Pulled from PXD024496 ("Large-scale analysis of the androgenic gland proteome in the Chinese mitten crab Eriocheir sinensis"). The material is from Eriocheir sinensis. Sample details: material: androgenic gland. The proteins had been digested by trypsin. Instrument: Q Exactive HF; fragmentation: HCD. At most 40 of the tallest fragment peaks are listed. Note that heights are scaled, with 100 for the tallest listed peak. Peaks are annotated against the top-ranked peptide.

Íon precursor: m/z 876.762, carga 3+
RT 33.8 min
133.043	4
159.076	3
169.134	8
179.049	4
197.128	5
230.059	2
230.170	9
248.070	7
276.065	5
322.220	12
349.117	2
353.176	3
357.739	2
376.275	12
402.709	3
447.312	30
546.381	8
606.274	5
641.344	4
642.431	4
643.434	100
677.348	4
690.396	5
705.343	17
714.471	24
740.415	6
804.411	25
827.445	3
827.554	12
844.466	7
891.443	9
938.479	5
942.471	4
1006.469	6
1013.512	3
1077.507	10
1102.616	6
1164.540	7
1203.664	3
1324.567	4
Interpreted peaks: 376.275: y1 | 447.312: y2 | 546.381: y3 | 643.434: y4 | 322.220: y4 2+ | 714.471: y5 | 357.739: y5 2+ | 827.554: y6 | 1102.616: y8 | 1203.664: y9 | 606.274: b3 | 705.343: b4 | 804.411: b5 | 891.443: b6 | 1006.469: b7 | 1077.507: b8 | 1164.540: b9 | 1324.567: b10 | 641.344: b4-CH4SO | 740.415: b5-CH4SO | 827.445: b6-CH4SO | 942.471: b7-CH4SO | 1013.512: b8-CH4SO | 677.348: a4 | 159.076: int. AS | 169.134: int. PV-CO | 197.128: int. PV | 230.059: int. SC[Carbamidomethyl]-H2O | 248.070: int. SC[Carbamidomethyl] | 276.065: int. N[Deamidated]C[Carbamidomethyl] | 349.117: int. SC[Carbamidomethyl]T | 133.043: imm(C(cam)) | 230.170: cleaved tag
Interpretation: [TMT6plex]-DM[Oxidation]NVVSN[Deamidated]ASC[Carbamidomethyl]TTN[Deamidated]C[Carbamidomethyl]LAPVAK[TMT6plex]
Certainty: confident
Modifications: a TMT 6/10/11-plex tag on the N-terminus, oxidation on M2, deamidation on N7, carbamidomethylation on C10, deamidation on N13, carbamidomethylation on C14 and a TMT 6/10/11-plex tag on K20 | Chemical formula: C102[13C]8H184N26[15N]2O39S3 | Calculated mass: 2627.2647 Da | Cleavages seen: 16 of 19 | Neutral mass: 2627.264 Da | Order not shown by the fragments: D1-N3, N13-C14